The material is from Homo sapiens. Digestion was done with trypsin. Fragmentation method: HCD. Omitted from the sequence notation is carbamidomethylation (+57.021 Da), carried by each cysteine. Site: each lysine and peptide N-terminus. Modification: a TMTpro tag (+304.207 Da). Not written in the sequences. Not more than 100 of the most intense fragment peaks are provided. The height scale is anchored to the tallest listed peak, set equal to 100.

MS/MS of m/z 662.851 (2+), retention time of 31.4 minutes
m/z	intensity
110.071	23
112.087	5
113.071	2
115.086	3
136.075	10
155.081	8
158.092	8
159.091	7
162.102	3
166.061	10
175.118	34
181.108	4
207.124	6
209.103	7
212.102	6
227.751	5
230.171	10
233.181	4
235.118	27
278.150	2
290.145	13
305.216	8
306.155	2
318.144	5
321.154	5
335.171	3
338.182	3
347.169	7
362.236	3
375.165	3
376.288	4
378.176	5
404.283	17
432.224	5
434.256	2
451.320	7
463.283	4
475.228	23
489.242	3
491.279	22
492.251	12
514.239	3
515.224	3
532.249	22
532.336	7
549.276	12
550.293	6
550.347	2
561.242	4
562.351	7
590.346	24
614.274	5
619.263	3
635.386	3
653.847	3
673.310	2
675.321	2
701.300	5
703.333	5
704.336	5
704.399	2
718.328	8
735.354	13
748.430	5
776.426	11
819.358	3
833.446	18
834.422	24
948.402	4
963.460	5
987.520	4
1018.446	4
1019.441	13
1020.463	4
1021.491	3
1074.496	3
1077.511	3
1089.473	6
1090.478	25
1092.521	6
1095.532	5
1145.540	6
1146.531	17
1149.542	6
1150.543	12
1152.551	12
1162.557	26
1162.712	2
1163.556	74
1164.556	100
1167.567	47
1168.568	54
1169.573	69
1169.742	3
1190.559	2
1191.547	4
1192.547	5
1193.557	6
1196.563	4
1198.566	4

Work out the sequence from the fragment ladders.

The precursor, m/z 662.851 with charge state 2+, has neutral mass 1323.687 Da.

y series, read from the C-terminus, beginning at water plus a proton (19.018):
y1 175.118: +156.100 = R
y2 338.182: +163.064 = Y
y4 492.251: +154.069 = a gap that may be G + P (this step gives no order)
y5 549.276: +57.025 = G
y6 735.354: +186.078 = W
y7 834.422: +99.068 = V
y8 963.460: +129.038 = E
Last y ion to whole peptide (MH+): 361.23 = G with the terminal +304.21

From the N-terminus, the b series, with one proton (1.007) as its origin:
b1 362.236: +361.229 = G with the terminal +304.21
b2 491.279: +129.043 = E
b3 590.346: +99.067 = V
b4 776.426: +186.080 = W
b5 833.446: +57.020 = G
b7 987.520: +154.074 = a gap that may be G + P (this step gives no order)
From: last b ion; to: whole peptide (MH+ - H2O); difference: 319.16 = a gap that may be R + Y (this step gives no order)

Reading, N- to C-terminus: GEVWG[154.074 Da]YR (unresolved stretches are given as masses).

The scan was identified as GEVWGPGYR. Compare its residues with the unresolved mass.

154.074: PG, 154.074 by calculation
The peptide's calculated mass is 1323.690 Da.

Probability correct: 99%
Annotated peaks: y1 at 175.118 | y2 at 338.182 | y4 at 492.251 | y5 at 549.276 | y6 at 735.354 | y7 at 834.422 | y8 at 963.460 | b1 at 362.236 | b2 at 491.279 | b3 at 590.346 | b4 at 776.426 | b5 at 833.446 | b7 at 987.520 | y1-NH3 at 158.092 | y2-NH3 at 321.154 | y3-NH3 at 378.176 | y4-NH3 at 475.228 | y5-NH3 at 532.249 | y6-NH3 at 718.328 | a2 at 463.283 | a3 at 562.351 | a4 at 748.430 | parent-H2O²⁺ at 653.847 | int. GPG at 212.102 | int. PGY at 318.144 | int. GPGY at 375.165 | immonium R-NH3 at 112.087 | immonium Y at 136.075 | immonium W at 159.091 | intact tag at 305.216